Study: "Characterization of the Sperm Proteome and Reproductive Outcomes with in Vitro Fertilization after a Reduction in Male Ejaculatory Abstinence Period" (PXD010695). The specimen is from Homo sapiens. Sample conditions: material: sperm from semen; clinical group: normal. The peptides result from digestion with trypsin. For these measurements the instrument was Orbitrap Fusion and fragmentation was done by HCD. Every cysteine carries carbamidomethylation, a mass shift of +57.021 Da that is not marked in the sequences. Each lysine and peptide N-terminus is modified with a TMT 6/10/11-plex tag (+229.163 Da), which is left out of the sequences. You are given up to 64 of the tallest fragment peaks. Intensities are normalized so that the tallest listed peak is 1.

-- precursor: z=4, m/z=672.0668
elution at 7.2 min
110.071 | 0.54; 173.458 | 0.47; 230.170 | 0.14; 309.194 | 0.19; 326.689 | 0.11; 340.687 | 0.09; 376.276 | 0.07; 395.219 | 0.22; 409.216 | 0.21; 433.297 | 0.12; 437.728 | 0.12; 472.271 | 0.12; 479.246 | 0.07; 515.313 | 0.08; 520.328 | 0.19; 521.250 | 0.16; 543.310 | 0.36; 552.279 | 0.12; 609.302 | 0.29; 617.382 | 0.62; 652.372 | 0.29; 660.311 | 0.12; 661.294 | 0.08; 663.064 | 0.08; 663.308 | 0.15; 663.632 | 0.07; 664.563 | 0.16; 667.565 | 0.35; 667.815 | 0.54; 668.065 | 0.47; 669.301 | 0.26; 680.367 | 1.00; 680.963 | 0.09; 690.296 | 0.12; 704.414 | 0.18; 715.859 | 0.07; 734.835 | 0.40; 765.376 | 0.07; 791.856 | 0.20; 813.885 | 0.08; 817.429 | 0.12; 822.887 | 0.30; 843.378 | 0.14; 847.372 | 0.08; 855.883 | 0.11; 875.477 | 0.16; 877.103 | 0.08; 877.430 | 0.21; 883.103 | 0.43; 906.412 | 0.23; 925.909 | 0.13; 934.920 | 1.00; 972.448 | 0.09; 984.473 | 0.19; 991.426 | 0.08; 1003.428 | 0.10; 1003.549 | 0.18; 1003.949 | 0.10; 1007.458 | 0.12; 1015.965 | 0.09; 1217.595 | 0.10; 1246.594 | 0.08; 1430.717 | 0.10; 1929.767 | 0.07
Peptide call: GGQAHHGTQNPSQDQGNSPSGK + a calcium ion in place of two protons (+37.947 Da) (site open) (probable)
Taxon: Homo sapiens | Measured neutral mass: 2684.238 Da
Fragment annotation: imm. H 110.07, whole tag 230.17, y4++ 309.19, b5++ 340.69, y1 376.28, b6++ 409.22, y2 433.30, b7++ 437.73, b3 472.27, b8-H2O++ 479.25, a4 515.31, y3 520.33, b4 543.31, b9++ 552.28, b10++ 609.30, y4 617.38, a5 652.37, precursor-H2O++++ 667.57, precursor-NH3++++ 667.82, precursor-NH3++++ isotope 668.07, y17+++ 669.30, b5 680.37, b18+++ 690.30, y5 704.41, y12++ 734.84, b13++ 765.38, y13++ 791.86, b6 817.43, y14-NH3++ 847.37, y14++ 855.88, y7 875.48, y15++ 906.41, y16-H2O++ 925.91, y16++ 934.92, b17++ 991.43, y8 1003.55, b10 1217.60